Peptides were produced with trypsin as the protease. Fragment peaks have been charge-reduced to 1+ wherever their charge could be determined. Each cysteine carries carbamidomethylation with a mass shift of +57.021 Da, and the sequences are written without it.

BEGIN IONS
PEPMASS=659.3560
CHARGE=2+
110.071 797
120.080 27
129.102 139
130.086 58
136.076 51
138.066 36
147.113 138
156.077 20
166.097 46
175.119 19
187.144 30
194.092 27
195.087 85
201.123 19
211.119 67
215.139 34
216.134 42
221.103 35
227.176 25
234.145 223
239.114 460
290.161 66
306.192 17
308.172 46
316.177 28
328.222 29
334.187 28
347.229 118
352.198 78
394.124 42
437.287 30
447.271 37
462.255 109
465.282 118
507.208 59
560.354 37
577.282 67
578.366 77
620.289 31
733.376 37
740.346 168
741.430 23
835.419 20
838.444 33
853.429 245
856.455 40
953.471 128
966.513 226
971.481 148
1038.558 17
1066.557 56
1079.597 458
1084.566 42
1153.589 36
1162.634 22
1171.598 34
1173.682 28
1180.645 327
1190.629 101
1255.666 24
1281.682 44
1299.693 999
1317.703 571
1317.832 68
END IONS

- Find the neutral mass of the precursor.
  Using (m/z − 1.00728) × 2, the mass is 1316.697 Da.

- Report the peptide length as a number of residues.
  Length: 11 residues.

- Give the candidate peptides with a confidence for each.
  1. HTLIIYDDLSK	confident

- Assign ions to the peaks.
  110.071 → imm. H
1317.703 → precursor
239.114 → b2
1079.597 → y9
1180.645 → y10
853.429 → y7
966.513 → y8
234.145 → y2
740.346 → y6
971.481 → b8
129.102 → y1-H2O
147.113 → y1
953.471 → b8-H2O
465.282 → b4
347.229 → y3
462.255 → y4
352.198 → b3
578.366 → b5
211.119 → a2
577.282 → y5
507.208 → internal IYDD
130.086 → y1-NH3
1066.557 → b9-H2O
136.076 → imm. Y
394.124 → internal YDD
1084.566 → b9
216.134 → y2-H2O
856.455 → b7
560.354 → b5-H2O
447.271 → b4-H2O
1153.589 → b10-H2O
221.103 → b2-H2O
215.139 → internal TL
1171.598 → b10
838.444 → b7-H2O
187.144 → internal TL-CO
437.287 → a4
328.222 → internal TLI
334.187 → b3-H2O
227.176 → internal LI
741.430 → b6
1162.634 → y10-H2O
835.419 → y7-H2O
201.123 → internal LS